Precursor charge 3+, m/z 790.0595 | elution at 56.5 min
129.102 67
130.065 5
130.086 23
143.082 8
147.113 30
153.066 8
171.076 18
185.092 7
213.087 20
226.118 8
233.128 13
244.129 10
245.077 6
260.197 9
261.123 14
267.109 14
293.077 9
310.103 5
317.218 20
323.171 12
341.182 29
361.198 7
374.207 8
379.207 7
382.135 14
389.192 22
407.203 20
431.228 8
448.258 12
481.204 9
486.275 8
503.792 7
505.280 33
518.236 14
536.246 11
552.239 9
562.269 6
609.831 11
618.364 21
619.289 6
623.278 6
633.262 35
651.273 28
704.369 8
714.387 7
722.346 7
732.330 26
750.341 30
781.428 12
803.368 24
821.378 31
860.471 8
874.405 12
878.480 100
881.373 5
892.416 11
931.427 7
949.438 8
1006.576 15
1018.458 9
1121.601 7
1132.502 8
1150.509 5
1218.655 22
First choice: [Acetyl]-AGVHEDVAAGSNPDKPYLGMGLK
Posterior probability: 0.90
Other candidates: none
Mods: acetylation on the N-terminus | Theoretical neutral mass: 2367.1529 Da | Matched intensity: 91% | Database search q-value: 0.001 | Organism: Treponema denticola | Order not shown by the fragments: A1-G2, V3-H4, S11-N12
Annotation: {"147.113": "y1 +K", "260.197": "y2 +L", "317.218": "y3 +G", "448.258": "y4 +M", "505.280": "y5 +G", "618.364": "y6 +L", "781.428": "y7 +Y", "878.480": "y8 +P", "1006.576": "y9 +K", "503.792": "y9++", "1121.601": "y10 +D", "1218.655": "y11 +P", "609.831": "y11++", "171.076": "b2 +[Acetyl]-AG", "407.203": "b4 +VH", "536.246": "b5 +E", "651.273": "b6 +D", "750.341": "b7 +V", "821.378": "b8 +A", "892.416": "b9 +A", "949.438": "b10 +G", "1150.509": "b12 +SN", "129.102": "y1-H2O", "130.086": "y1-NH3", "431.228": "y4-NH3", "153.066": "b2-H2O", "389.192": "b4-H2O", "518.236": "b5-H2O", "633.262": "b6-H2O", "732.330": "b7-H2O", "803.368": "b8-H2O", "874.405": "b9-H2O", "931.427": "b10-H2O", "1018.458": "b11-H2O", "1132.502": "b12-H2O", "143.082": "a2", "379.207": "a4", "623.278": "a6", "722.346": "a7", "185.092": "int PD-CO", "213.087": "int PD", "233.128": "int PY-CO", "244.129": "int DK", "245.077": "int ED", "261.123": "int PY", "267.109": "int HE", "341.182": "int PDK", "374.207": "int PYL", "382.135": "int HED", "481.204": "int VHED", "562.269": "int PYLGM", "619.289": "int PYLGMG", "714.387": "int PDKPYL"}

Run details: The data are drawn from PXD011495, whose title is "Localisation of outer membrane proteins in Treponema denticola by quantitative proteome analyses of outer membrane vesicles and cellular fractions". The sample analysed here came from Treponema denticola ATCC 35405. Experimental condition: strain: ATCC 35405. The peptides result from digestion with trypsin. The experiment used Q Exactive as its mass spectrometer.